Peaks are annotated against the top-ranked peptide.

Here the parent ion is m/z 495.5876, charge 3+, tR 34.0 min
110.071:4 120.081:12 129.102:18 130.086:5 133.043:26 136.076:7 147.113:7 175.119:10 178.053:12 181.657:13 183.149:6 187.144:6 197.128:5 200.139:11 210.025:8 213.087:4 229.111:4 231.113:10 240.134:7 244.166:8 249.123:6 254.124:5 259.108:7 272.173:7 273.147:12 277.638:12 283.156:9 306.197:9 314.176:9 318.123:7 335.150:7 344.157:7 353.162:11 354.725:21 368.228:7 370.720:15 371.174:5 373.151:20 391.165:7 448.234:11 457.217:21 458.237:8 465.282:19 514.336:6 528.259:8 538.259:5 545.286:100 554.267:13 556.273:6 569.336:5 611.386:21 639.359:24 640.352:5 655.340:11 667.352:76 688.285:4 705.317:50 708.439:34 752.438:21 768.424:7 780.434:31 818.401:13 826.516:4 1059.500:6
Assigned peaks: 133.043: imm. C(cam); 175.119: y1; 229.111: b3++; 254.124: b2-NH3; 273.147: y4++; 277.638: b4++; 318.123: y2-NH3; 335.150: y2; 353.162: y5++; 371.174: internal IC[+57.0215]P; 448.234: y3; 457.217: b3; 528.259: y4-NH3; 545.286: y4; 554.267: b4; 639.359: a5; 667.352: b5; 688.285: y5-NH3; 705.317: y5; 752.438: a6; 780.434: b6; 818.401: y6
Candidate: NRE[+57.0215]PLIC[+57.0215]PLC[+57.0215]R
Confidence: 0.65
Lower-ranked matches: [+57.0215]-NREPLIC[+57.0215]PLC[+57.0215]R (prob. 0.10); something unlisted (prob. 0.25)
Neutral mass: 1483.741 Da

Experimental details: Origin (species): Mus musculus. Protease used: trypsin. Instrument: Orbitrap Eclipse; fragmentation: HCD.